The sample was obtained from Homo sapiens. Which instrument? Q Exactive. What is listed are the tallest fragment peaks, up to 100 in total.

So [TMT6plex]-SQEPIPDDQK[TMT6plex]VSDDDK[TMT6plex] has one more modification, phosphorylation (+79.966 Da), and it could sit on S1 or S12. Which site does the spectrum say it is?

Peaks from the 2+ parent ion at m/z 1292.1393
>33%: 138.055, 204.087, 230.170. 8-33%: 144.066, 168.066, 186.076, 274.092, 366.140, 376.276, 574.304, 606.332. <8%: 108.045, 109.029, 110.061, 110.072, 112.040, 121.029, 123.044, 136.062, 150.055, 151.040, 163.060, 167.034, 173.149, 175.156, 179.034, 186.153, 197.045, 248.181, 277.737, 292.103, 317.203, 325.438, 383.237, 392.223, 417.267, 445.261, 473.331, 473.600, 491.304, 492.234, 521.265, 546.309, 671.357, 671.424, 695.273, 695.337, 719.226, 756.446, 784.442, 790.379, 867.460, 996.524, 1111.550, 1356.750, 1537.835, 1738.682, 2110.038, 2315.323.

With the modification on S12 there is a fit to b1+ at 317.203, b3+ at 574.304 and b5+ at 784.442; with it on S1 there is not. The modification is placed on S12, which gives [TMT6plex]-SQEPIPDDQK[TMT6plex]VS[Phospho]DDDK[TMT6plex].

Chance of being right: 0.99
Explained peaks: intact tag = 230.170 | b1+ = 317.203 | y1+ = 376.276 | a2+ = 417.267 | b2+ = 445.261 | y2+ = 491.304 | a3+ = 546.309 | b3+ = 574.304 | y3+ = 606.332 | b4+ = 671.357 | a5+ = 756.446 | b5+ = 784.442 | y5-H3PO4+ = 790.379 | b7+ = 996.524 | b8+ = 1111.550 | b15-H3PO4+ = 2110.038